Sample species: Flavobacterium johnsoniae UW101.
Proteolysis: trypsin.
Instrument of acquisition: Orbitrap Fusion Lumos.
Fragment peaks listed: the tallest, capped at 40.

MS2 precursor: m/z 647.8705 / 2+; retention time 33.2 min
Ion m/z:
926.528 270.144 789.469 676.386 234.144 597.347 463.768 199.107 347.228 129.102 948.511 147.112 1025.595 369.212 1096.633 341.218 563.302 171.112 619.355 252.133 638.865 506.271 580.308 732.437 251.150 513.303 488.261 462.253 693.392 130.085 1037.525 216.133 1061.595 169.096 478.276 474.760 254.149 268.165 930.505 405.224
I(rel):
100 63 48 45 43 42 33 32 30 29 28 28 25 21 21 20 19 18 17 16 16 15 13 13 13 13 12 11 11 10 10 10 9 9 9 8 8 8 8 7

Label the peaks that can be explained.
926.53: y8
270.14: b3
789.47: y7
676.39: y6
234.14: y2
597.35: y11^2
463.77: y8^2
199.11: b2
347.23: y3
129.10: y1-H2O
948.51: b9
147.11: y1
1025.60: y9
369.21: b4
1096.63: y10
341.22: a4
563.30: y5
171.11: a2
619.36: b6
252.13: b3-H2O
638.87: prec-H2O^2
506.27: b5
732.44: b7
251.15: HI internal
513.30: y9^2
488.26: b5-H2O
462.25: y4
130.09: y1-NH3
216.13: y2-H2O
1061.60: b10
169.10: PA internal
478.28: a5
474.76: b9^2
268.17: PAV internal
930.51: b9-H2O
405.22: PAVH internal

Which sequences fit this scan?
TPAVHIITDLSK [99%]

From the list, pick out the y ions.
y1, y2, y3, y4, y5, y6, y7, y8, y9, y10 and y11.